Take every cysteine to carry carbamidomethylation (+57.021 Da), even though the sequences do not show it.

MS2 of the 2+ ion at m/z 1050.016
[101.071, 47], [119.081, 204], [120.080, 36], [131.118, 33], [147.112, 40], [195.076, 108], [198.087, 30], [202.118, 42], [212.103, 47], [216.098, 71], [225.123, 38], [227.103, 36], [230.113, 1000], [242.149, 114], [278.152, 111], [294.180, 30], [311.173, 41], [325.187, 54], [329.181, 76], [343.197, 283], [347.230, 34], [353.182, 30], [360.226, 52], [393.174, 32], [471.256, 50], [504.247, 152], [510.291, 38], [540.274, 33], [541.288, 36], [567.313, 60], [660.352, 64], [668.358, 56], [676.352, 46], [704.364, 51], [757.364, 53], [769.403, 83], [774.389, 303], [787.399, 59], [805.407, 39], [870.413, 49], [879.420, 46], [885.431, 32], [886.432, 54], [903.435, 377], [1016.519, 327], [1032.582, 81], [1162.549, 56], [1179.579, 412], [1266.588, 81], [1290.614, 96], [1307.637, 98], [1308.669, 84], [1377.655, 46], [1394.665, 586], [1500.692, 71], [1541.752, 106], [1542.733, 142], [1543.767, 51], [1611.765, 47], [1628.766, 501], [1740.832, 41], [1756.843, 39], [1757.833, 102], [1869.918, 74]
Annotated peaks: y1 147.11, y2 278.15, y4 504.25, y5 660.35, y6 774.39, y7 903.44, y8 1016.52, y9 1179.58, y10 1307.64, y11 1394.67, y12 1541.75, y13 1628.77, y14 1756.84, y15 1869.92, b2 230.11, b3 343.20, b4 471.26, y6-NH3 757.36, y7-H2O 885.43, y9-NH3 1162.55, y10-NH3 1290.61, y11-NH3 1377.66, y13-NH3 1611.77, y14-NH3++ 870.41, b2-H2O 212.10, b3-H2O 325.19, b5-H2O 540.27, a2 202.12, internal QS-H2O 198.09, internal QS 216.10, internal PE 227.10, internal QL 242.15, internal LQS-H2O 311.17, internal LQS 329.18, Imm-Q 101.07, Imm-F 120.08
Best hit: TQLQSFSQYIENRPEMK
Conf.: 99%
Modified residues: none
Formula: C91H143N25O30S
Theoretical neutral mass: 2098.0153 Da
Bonds covered: 14 of 16
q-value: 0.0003
Measured neutral mass: 2098.017 Da
Order not shown by the fragments: T1-Q2, P14-E15

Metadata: Protein digestion was performed with trypsin. Data were collected on Orbitrap Fusion Lumos.